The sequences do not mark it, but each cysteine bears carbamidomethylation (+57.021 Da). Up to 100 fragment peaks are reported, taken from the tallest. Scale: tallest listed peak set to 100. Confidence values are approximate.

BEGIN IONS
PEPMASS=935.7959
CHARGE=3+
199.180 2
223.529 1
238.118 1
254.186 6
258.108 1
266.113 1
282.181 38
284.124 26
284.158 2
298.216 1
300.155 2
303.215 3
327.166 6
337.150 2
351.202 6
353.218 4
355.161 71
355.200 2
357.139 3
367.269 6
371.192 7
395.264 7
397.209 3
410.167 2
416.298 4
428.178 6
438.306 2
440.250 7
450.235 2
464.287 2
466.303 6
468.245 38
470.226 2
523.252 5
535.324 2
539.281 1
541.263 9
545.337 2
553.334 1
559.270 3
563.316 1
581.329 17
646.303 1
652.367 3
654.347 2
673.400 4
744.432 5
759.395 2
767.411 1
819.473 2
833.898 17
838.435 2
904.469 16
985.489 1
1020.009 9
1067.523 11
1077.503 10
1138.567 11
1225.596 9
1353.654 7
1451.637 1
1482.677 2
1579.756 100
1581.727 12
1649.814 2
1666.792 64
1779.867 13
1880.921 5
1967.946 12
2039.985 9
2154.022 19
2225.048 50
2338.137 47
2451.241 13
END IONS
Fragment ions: 303.215 -> y2 +RK, 416.298 -> y3 +L, 545.337 -> y4 +E, 673.400 -> y5 +Q, 744.432 -> y6 +A, 904.469 -> y7 +C, 1067.523 -> y8 +Y, 1138.567 -> y9 +A, 1225.596 -> y10 +S, 1353.654 -> y11 +Q, 1579.756 -> y13 +PE, 1666.792 -> y14 +S, 833.898 -> y14(2+), 1779.867 -> y15 +I, 1880.921 -> y16 +T, 1967.946 -> y17 +S, 1020.009 -> y18(2+) +A, 2154.022 -> y19 +D, 1077.503 -> y19(2+), 2225.048 -> y20 +A, 2338.137 -> y21 +I, 2451.241 -> y22 +I, 284.124 -> b3 +DAP, 355.161 -> b4 +A, 468.245 -> b5 +I, 581.329 -> b6 +I, 652.367 -> b7 +A, 838.435 -> b9 +DA, 266.113 -> b3-18, 337.150 -> b4-18, 450.235 -> b5-18, 563.316 -> b6-18, 1649.814 -> b17-18, 327.166 -> a4, 440.250 -> a5, 553.334 -> a6, 258.108 -> EQ internal, 282.181 -> PAI internal, 300.155 -> IAD internal, 353.218 -> APAI internal, 371.192 -> QEL internal, 395.264 -> PAII internal, 466.303 -> PAIIA internal
Peptide call: DAPAIIADASTISPEQSAYCAQELRK 99%
Mods: only the fixed ones
Theoretical neutral mass: 2804.3651 Da
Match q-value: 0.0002
Protein match: Putative 2-hydroxy-3-oxopropionate reductase (garR, A0A060HIX3)
Protein positions: 97-122
Organism: Nitrososphaera viennensis
Neutral mass: 2804.366 Da
Residues the ladder does not order: D1-P3, P14-E15, R25-K26

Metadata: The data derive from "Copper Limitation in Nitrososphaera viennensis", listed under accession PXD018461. Origin (species): Nitrososphaera viennensis EN76. Digestion protease: trypsin. Acquisition instrument: Q Exactive Plus. The software merged each recognised isotope cluster into one peak at charge 1.